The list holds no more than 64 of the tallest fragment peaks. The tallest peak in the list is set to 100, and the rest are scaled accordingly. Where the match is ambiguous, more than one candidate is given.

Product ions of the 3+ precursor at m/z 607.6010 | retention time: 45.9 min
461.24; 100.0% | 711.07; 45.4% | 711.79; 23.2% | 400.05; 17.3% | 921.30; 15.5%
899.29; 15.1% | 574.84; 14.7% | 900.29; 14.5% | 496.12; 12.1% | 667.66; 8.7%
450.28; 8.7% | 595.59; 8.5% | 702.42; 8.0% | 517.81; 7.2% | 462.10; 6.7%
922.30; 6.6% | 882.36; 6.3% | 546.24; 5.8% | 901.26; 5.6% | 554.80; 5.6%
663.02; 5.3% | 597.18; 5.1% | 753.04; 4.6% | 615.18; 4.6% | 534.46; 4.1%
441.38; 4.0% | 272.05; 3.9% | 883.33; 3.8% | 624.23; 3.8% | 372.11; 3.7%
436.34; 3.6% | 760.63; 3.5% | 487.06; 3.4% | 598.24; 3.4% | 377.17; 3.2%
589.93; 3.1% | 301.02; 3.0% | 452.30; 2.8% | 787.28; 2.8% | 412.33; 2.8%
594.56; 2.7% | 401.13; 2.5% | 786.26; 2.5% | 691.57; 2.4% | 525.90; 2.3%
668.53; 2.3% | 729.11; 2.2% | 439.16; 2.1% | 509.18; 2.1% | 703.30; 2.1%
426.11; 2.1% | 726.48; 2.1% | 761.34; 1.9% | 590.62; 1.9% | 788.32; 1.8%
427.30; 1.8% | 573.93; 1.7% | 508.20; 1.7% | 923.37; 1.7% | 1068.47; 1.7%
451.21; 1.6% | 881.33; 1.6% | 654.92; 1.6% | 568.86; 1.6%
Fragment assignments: 272.05 is y2+ +PR, 439.16 is y3+ +S[Phospho], 496.12 is y4+ +G, 624.23 is y5+ +Q, 921.30 is y8+ +PAE, 461.24 is y8++, 517.81 is y9++ +L, 546.24 is y10++ +G, 667.66 is y12++ +QN, 711.07 is y13++ +S, 301.02 is b3+ +GDQ, 400.05 is b4+ +V, 487.06 is b5+ +S, 615.18 is b6+ +Q, 786.26 is b8+ +NG, 899.29 is b9+ +L, 450.28 is b9++, 711.79 is y14-H3PO4++, 597.18 is b6-H2O+, 372.11 is a4+, 574.84 is p-H3PO4+++, 401.13 is b4+ isotope, 922.30 is y8+ isotope
What it could be:
  GDQVSQNGLPAEQGS[Phospho]PR picked at isotope +1 90%
  T[Phospho]S[Phospho]FQEFLRRPDHK 5%
Another sequence also explains some of the peaks.
Elemental formula: C70H115N24O31P; Theoretical neutral mass: 1818.7898 Da; Backbone bonds with an ion: 11 of 16; Neutral mass: 1819.781 Da (M+1 peak); Stretches of unproven order: G1-Q3, P10-E12, P16-R17

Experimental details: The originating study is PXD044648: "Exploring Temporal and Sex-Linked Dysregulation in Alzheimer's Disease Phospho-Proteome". The sample comes from Mus musculus. Sample conditions: material: hippocampus; time: 9 months of age; extract: TiO2-enriched phosphopeptides. Protein cleavage by trypsin. Spectra were acquired by CID fragmentation; the instrument was LTQ Orbitrap Elite. MS2 resolution: low (0.5 m/z tolerance).